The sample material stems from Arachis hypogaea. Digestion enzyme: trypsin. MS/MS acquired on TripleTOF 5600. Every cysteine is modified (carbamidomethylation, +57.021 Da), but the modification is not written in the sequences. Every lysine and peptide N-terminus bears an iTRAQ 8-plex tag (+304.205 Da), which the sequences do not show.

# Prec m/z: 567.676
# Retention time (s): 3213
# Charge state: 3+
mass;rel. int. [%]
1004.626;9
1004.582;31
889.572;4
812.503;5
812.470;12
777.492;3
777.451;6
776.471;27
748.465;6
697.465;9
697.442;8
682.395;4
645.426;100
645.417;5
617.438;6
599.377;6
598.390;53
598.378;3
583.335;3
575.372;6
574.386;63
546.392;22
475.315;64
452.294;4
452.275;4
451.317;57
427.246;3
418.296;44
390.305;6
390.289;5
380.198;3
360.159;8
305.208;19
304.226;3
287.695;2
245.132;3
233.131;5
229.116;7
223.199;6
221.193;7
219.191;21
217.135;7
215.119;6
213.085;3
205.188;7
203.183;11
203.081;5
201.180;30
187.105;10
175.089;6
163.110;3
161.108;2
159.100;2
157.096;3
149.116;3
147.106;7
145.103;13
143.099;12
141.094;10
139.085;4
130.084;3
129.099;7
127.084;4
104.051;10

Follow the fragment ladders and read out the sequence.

Precursor m/z 567.676, charge 3+, neutral mass 1700.006 Da.

Start at 19.018 (water plus a proton) and follow the y series from the C-terminus:
y1 451.317: +432.299 = K(+304.21)
y2 598.390: +147.073 = F
y3 697.465: +99.075 = V
Going from the last y ion to the whole peptide (MH+): 1003.55 = an open gap

The b series is read from the N-terminus and starts from a proton (1.007):
b1 418.296: +417.289 = L/I with the terminal +304.21
b2 475.315: +57.019 = G
b3 574.386: +99.071 = V
b4 645.426: +71.040 = A
b5 776.471: +131.045 = M
b7 1004.582: +228.111 = tentatively D + L/I, or E + V, or M + P, order unknown
Subtract the last b ion from the whole peptide (MH+, less water): 678.42 = an open gap

Sequence with mass gaps: LGVAM[gap 228.111]VFK. Read L as L or I.

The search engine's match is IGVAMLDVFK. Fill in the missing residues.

228.111 = LD (calculated 228.111)
The whole peptide comes to 1700.016 Da, against 1700.006 measured.

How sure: secure
Fragment annotation:
b4 645.426
b2 475.315
b3 574.386
y1 451.317
y2 598.390
b1 418.296
b7 1004.582
b5 776.471
a3 546.392
y4 812.470
imm M 104.051
y3 697.465
internal MLD 360.159
internal ML-CO 217.135
a1 390.305
a5 748.465
internal ML 245.132
internal GV 157.096